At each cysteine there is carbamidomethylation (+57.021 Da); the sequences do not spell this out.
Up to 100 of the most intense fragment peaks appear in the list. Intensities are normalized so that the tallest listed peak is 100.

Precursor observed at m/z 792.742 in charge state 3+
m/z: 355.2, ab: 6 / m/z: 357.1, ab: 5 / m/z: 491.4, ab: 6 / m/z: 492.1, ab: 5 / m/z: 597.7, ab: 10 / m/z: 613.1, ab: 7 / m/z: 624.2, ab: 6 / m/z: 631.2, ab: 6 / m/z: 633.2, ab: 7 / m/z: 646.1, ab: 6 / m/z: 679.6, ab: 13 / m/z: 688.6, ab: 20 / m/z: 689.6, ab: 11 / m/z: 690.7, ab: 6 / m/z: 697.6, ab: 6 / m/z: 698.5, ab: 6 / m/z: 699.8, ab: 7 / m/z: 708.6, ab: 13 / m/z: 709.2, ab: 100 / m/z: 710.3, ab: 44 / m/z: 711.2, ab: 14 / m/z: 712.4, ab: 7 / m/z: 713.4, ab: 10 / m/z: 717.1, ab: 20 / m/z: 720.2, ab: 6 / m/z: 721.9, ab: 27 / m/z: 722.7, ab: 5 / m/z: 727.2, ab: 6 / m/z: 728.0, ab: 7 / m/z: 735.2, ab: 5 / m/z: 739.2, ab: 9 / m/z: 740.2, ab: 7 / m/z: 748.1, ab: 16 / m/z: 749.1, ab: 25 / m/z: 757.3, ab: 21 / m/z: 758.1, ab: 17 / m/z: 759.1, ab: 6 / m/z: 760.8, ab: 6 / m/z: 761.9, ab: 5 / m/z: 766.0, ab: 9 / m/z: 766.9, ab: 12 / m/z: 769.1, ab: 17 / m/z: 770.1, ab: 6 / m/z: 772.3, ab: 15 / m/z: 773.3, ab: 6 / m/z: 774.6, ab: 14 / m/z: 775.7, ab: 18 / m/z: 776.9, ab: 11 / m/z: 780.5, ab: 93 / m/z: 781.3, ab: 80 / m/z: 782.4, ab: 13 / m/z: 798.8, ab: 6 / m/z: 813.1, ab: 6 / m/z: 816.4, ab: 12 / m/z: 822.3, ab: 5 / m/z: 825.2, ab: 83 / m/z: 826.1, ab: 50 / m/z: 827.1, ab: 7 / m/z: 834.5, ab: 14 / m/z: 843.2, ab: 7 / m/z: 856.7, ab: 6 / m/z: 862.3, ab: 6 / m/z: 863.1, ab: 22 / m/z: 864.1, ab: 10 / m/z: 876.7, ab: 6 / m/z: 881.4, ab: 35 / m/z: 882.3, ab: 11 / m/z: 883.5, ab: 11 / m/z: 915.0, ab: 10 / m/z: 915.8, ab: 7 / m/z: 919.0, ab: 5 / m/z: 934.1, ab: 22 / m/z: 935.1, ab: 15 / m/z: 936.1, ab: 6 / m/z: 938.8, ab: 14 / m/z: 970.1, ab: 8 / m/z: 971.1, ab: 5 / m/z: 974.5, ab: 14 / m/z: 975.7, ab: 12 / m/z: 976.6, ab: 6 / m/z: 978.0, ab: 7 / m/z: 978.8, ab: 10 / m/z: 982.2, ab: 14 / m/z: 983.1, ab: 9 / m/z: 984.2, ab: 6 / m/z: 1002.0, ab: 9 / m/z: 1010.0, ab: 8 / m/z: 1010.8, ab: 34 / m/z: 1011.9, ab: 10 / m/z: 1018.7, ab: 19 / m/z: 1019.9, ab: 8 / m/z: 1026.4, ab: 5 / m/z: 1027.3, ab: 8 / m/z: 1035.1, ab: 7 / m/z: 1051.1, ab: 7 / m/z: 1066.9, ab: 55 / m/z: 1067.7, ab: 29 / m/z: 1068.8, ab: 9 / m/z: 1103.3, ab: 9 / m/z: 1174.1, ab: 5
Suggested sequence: ISGYGDAAQAPESFTTAPALAIPK, very likely, 90%
Modified residues: none; Elemental formula: C107H166N26O35; Calculated monoisotopic mass: 2375.2009 Da; Explained intensity: 44%; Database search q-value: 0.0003
Fragment assignments: 357.1 [y3]; 646.1 [b7-H2O]; 709.2 [y7]; 710.3 [y7 M+1]; 717.1 [b8-H2O]; 721.9 [y14²⁺]; 735.2 [b8]; 739.2 [b15-H2O²⁺]; 748.1 [b15²⁺]; 757.3 [y15²⁺]; 780.5 [y8]; 825.2 [b17-H2O²⁺]; 834.5 [b17²⁺]; 856.7 [y17²⁺]; 863.1 [b9]; 864.1 [b9 M+1]; 881.4 [y9]; 882.3 [y9 M+1]; 934.1 [b10]; 935.1 [b10 M+1]; 978.8 [y20²⁺]; 1010.8 [b21²⁺]; 1066.9 [b22²⁺]

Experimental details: The digesting enzyme was trypsin. Ion dissociation was performed by CID. Fragment tolerance: 0.5 m/z.